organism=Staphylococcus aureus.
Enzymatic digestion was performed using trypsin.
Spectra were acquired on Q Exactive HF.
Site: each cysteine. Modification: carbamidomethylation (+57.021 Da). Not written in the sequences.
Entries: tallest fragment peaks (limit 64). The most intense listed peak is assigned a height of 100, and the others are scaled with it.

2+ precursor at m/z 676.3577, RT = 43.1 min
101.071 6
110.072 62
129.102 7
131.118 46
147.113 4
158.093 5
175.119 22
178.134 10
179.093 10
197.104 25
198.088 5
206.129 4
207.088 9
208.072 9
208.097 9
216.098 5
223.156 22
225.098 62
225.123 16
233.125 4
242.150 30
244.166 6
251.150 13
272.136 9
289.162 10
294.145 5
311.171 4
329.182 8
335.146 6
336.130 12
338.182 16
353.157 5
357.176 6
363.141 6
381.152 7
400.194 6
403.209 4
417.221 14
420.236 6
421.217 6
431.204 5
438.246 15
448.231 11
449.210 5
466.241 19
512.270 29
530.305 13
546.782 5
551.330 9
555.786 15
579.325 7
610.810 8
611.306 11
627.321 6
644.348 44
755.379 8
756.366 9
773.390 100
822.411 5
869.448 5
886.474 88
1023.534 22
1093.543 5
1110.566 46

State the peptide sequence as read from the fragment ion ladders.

The precursor sits at m/z 676.3577 with charge 2+, so the neutral mass is 1350.701 Da.

With water plus a proton (19.018) as the starting point, the y ladder from the C-terminus reads:
y1 175.119: +156.101 = R
y2 289.162: +114.043 = N
y3 417.221: +128.059 = Q
y4 530.305: +113.084 = L/I
y5 644.348: +114.043 = N
y6 773.390: +129.042 = E
y7 886.474: +113.084 = L/I
y8 1023.534: +137.060 = H
y9 1110.566: +87.032 = S
Step from the final y ion to the whole peptide (MH+): 241.14 = perhaps L/I + Q (order unknown)

The b ions, taken from the N-terminus, build up from a proton (1.007):
b2 242.150: +241.143 = perhaps L/I + Q (order unknown)
b3 329.182: +87.032 = S
b4 466.241: +137.059 = H
b5 579.325: +113.084 = L/I
b7 822.411: +243.086 = perhaps D + Q, or E + N, or G + W (order unknown)

What the steps support is [241.143 Da]SHLENLQNR; they leave the rest open. Read L as L or I.

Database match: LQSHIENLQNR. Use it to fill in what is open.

241.143: LQ, 241.143 by calculation
Its calculated mass is 1350.700 Da, and the precursor gives 1350.701.

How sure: confident, 99%
Peak assignments:
101.071  immonium Q
110.072  immonium H
158.093  y1-NH3
175.119  y1
197.104  SH-CO internal
198.088  QS-H2O internal
207.088  SH-H2O internal
216.098  QS internal
223.156  HI-CO internal
225.098  SH internal
225.123  b2-NH3
242.150  b2
251.150  HI internal
272.136  y2-NH3
289.162  y2
311.171  b3-H2O
329.182  b3
335.146  QSH-H2O internal
338.182  SHI internal
353.157  QSH internal
357.176  IEN internal
400.194  y3-NH3
417.221  y3
438.246  a4
448.231  b4-H2O
449.210  b4-NH3
466.241  b4
512.270  y8^2
530.305  y4
546.782  y9-H2O^2
551.330  a5
555.786  y9^2
579.325  b5
610.810  y10-H2O^2
611.306  y10-NH3^2
627.321  y5-NH3
644.348  y5
755.379  y6-H2O
756.366  y6-NH3
773.390  y6
822.411  b7
869.448  y7-NH3
886.474  y7
1023.534  y8
1093.543  y9-NH3
1110.566  y9